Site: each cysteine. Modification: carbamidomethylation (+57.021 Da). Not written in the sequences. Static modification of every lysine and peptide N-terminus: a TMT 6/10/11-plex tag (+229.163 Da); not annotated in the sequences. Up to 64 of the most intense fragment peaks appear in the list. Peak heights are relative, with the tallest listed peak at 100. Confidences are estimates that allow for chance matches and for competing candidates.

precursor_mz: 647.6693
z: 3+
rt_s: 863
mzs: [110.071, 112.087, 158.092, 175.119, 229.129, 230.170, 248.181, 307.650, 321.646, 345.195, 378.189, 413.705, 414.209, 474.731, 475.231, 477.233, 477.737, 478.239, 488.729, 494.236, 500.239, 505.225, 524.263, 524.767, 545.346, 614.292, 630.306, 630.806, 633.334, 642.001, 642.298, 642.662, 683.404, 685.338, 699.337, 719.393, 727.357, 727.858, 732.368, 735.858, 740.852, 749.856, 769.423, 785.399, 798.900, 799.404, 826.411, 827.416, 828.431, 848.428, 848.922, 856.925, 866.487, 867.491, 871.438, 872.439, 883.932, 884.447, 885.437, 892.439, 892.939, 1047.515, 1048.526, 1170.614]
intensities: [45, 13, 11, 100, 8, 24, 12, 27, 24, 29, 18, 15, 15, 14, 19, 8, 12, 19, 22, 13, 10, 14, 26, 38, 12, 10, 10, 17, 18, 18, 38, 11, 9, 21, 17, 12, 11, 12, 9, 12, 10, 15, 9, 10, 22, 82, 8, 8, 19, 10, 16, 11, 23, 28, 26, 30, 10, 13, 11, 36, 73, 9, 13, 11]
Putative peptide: no confident match

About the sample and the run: The biological source of the sample is Homo sapiens. Experimental condition: material: vitreous humor. The proteins were cleaved with trypsin. Acquired on Orbitrap Exploris 480 with HCD.